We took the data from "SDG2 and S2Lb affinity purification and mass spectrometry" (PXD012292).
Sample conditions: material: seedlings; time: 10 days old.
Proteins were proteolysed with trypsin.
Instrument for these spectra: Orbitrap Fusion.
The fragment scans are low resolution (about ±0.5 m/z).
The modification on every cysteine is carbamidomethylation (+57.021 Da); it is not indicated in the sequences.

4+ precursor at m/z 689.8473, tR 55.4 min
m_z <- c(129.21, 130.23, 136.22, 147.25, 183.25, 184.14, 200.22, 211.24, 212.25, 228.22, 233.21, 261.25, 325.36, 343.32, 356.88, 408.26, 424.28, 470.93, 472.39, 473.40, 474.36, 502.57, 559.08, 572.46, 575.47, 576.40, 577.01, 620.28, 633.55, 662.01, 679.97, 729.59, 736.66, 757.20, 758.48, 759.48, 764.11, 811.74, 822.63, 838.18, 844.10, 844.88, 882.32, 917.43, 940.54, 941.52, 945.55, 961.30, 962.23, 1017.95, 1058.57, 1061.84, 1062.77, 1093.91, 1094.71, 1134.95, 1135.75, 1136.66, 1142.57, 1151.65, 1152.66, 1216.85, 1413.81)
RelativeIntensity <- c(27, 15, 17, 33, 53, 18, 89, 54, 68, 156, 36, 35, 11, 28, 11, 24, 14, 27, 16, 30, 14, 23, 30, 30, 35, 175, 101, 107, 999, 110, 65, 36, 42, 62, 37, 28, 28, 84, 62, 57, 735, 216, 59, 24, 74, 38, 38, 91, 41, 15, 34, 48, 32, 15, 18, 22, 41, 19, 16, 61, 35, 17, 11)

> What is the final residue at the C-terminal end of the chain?
Lysine (K)

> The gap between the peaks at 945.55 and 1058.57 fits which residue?
Gap of 113.02 observed, consistent with residue mass 113.08 for leucine or isoleucine (L/I).

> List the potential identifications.
  INPYM[Oxidation]SNPCHIELILSEKEEPVK | very high

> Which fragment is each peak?
y1 (147.25) | a2 (200.22) | b2-NH3 (211.24) | b2 (228.22) | y3 (343.32) | y8²⁺ (473.40) | y6 (729.59) | y19³⁺ (757.20) | y13²⁺ (764.11) | y20³⁺ (811.74) | y21³⁺ (844.10) | y8 (945.55) | y16²⁺ (961.30) | y9 (1058.57) | y18²⁺ (1061.84) | y12 (1413.81)

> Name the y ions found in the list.
y1, y3, y6, y8, y9, y12, y13, y16, y18, y19, y20 and y21.

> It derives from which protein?
Large ribosomal subunit protein uL22z (RPL17A, Q93VI3), residues 137 to 159 (not unique: other genes encoding it, 2).